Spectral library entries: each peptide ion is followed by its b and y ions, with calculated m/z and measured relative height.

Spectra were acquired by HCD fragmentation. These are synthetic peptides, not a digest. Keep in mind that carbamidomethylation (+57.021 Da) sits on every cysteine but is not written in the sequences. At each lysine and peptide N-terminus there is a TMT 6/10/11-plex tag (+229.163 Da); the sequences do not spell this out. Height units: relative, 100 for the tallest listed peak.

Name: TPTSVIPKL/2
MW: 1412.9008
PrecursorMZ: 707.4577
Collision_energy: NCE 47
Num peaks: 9
331.218 67 b_1
489.360 13 y_2
529.318 9 b_3
586.413 100 y_3
616.350 42 b_4
699.497 11 y_4
715.419 20 b_5
828.503 5 b_6
885.597 1 y_6

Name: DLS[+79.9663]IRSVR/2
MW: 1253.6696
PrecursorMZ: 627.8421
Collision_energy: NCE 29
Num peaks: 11
175.119 58 y_1
274.187 12 y_2
345.197 100 b_1
361.219 27 y_3
458.281 28 b_2
517.320 8 y_4
630.405 24 y_5
797.403 6 y_6
894.465 4 b_5
910.487 21 y_7
1080.565 8 b_7

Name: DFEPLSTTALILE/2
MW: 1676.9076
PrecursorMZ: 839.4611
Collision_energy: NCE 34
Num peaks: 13
148.060 11 y_1
261.145 39 y_2
345.197 7 b_1
492.266 36 b_2
621.308 100 b_3
718.361 11 b_4
831.445 86 b_5
918.477 36 b_6
1019.525 11 b_7
1120.572 11 b_8
1191.609 46 b_9
1304.694 29 b_10
1417.778 7 b_11

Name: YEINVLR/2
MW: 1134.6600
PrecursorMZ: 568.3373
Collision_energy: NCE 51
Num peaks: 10
175.119 58 y_1
288.203 6 y_2
387.271 2 y_3
393.234 35 b_1
501.314 2 y_4
522.276 100 b_2
614.398 5 y_5
635.360 23 b_3
743.441 1 y_6
749.403 18 b_4

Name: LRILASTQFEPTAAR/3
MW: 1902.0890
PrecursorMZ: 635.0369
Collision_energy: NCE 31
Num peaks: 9
175.119 33 y_1
258.150 11 y_5 2+
492.824 11 b_7 2+
515.294 100 y_5
556.853 56 b_8 2+
630.387 33 b_9 2+
644.336 33 y_6
694.909 56 b_10 2+
791.405 33 y_7

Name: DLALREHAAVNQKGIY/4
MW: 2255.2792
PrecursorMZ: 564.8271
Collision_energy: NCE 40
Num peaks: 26
182.081 19 y_1
295.165 3 y_2
345.197 14 b_1
355.540 25 b_7 3+
379.219 25 b_8 3+
399.755 5 b_5 2+
402.898 23 b_9 3+
435.921 1 b_10 3+
458.281 3 b_2
464.277 11 b_6 2+
473.935 9 b_11 3+
516.621 3 b_12 3+
529.318 4 b_3
532.806 96 b_7 2+
568.325 53 b_8 2+
603.843 100 b_9 2+
635.707 24 b_13 3+
642.402 3 b_4
653.377 27 b_10 2+
654.714 44 b_14 3+
692.409 2 b_15 3+
709.445 7 y_4
710.399 27 b_11 2+
774.428 5 b_12 2+
837.503 2 y_5
951.546 2 y_6

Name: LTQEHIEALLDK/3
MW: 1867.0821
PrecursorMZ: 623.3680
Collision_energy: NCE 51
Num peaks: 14
343.254 45 b_1
376.276 46 y_1
419.735 27 b_5 2+
444.302 49 b_2
476.277 1 b_6 2+
491.303 17 y_2
540.798 2 b_7 2+
572.361 74 b_3
604.387 11 y_3
701.403 100 b_4
717.471 4 y_4
788.508 3 y_5
838.462 8 b_5
917.551 2 y_6